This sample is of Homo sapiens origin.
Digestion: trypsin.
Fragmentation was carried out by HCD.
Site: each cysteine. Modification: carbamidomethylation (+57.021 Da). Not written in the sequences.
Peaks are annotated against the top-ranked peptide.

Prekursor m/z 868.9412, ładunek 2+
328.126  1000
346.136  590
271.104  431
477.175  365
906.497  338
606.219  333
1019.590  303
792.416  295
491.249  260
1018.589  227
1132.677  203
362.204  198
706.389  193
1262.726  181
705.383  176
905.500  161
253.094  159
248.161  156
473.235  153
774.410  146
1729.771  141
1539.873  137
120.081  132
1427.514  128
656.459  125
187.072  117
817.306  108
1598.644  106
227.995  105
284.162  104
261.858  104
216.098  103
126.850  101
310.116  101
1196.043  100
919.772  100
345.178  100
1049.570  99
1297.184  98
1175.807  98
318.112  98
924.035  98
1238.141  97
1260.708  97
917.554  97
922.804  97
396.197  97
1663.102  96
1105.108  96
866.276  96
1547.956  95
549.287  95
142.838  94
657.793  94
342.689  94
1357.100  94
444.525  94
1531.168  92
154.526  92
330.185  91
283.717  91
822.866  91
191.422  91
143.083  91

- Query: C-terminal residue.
  Lysine, written K.

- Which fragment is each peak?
  y2 248.161
y3 362.204
y4 491.249
y6 705.383
y7 792.416
y8 905.500
y9 1018.589
y11 1260.708
b4 346.136
b5 477.175
b6 606.219
y3-NH3 345.178
y4-H2O 473.235
y7-H2O 774.410
b3-H2O 271.104
b4-H2O 328.126
internal NT 216.098
internal GME 318.112

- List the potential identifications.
  [Carbamyl]-GSTGMEILLSTLENTK
Match confidence: confident
Other candidates: none found

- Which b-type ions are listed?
  b4, b5 and b6.

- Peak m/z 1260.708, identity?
  It is y11 at m/z 1260.708: the last 11 residues (EILLSTLENTK), charge 1+.

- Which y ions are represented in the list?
  y2, y3, y4, y6, y7, y8, y9 and y11.